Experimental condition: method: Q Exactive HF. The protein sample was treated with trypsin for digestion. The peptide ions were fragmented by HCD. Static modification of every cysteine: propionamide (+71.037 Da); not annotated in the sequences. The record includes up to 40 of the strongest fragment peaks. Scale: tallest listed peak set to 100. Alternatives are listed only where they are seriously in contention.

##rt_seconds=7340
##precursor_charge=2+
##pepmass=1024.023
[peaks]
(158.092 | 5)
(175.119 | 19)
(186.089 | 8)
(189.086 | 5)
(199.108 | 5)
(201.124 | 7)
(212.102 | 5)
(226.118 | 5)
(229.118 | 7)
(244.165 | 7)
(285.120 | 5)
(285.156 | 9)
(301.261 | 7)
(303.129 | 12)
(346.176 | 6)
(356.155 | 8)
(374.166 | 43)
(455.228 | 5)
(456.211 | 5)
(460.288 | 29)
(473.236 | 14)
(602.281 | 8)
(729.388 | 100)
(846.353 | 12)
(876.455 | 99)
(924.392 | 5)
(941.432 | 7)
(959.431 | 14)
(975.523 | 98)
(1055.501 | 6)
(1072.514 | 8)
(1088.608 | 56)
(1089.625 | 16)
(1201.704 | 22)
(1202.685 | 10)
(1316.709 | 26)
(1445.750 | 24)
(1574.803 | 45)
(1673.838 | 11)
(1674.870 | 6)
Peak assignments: 175.119 is y1 +R, 460.288 is y4 +ATL, 729.388 is y7 +PGD, 876.455 is y8 +F, 975.523 is y9 +V, 1088.608 is y10 +I, 1316.709 is y12 +DL, 1445.750 is y13 +E, 1574.803 is y14 +E, 189.086 is b2 +TS, 303.129 is b3 +N, 374.166 is b4 +A, 473.236 is b5 +V, 602.281 is b6 +E, 846.353 is b8 +ED, 959.431 is b9 +L, 1072.514 is b10 +I, 158.092 is y1-NH3, 285.120 is b3-H2O, 356.155 is b4-H2O, 455.228 is b5-H2O, 456.211 is b5-NH3, 186.089 is int(NA), 201.124 is int(VE-CO), 229.118 is int(VE), 285.156 is int(NAV)
Suggested sequence: TSNAVEEDLIVFPGDATLR (confident)
Molecular formula: C89H143N23O32; Theoretical neutral mass: 2046.0269 Da; Cleavages seen: 13 of 18; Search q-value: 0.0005; Order taken from the database: T1-S2, P13-D15, A16-L18